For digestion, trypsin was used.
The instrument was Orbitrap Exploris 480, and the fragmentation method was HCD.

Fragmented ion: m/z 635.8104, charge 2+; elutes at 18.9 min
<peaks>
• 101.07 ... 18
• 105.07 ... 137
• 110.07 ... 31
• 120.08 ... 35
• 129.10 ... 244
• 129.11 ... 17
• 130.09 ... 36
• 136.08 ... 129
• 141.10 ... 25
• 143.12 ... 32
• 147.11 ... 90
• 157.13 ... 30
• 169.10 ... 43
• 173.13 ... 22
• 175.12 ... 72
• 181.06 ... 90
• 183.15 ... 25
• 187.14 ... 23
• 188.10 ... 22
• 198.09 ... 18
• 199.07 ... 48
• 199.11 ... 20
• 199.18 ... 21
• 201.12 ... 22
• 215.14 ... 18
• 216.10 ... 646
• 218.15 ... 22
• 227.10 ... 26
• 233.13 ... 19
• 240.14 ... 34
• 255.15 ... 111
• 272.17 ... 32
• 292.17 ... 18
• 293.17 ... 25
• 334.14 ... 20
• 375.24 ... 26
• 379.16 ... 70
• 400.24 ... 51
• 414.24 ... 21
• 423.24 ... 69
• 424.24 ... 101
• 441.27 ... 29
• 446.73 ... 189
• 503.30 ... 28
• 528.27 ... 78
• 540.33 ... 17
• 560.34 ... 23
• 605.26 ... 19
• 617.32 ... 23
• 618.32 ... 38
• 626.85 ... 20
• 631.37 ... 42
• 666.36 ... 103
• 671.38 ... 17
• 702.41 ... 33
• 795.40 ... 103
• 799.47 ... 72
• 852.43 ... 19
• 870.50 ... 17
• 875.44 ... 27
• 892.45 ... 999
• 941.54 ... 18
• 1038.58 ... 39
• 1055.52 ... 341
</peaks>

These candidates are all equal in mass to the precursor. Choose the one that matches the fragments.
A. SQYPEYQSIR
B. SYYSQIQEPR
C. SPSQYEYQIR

SQYPEYQSIR (A). In terms of matched b and y ions, the counts are 12 for A, 2 for B and 1 for C.

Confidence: near certain
Annotated peaks:
immonium Q	101.07
immonium R	129.11
immonium Y	136.08
internal SI-CO	173.13
y1	175.12
a2	188.10
b2-H2O	198.09
b2-NH3	199.07
internal PE-CO	199.11
internal SI	201.12
b2	216.10
internal PE	227.10
y3	375.24
b3	379.16
y7(2+)	446.73
y4	503.30
y8(2+)	528.27
b5	605.26
y5	666.36
y6	795.40
y7	892.45
y8	1055.52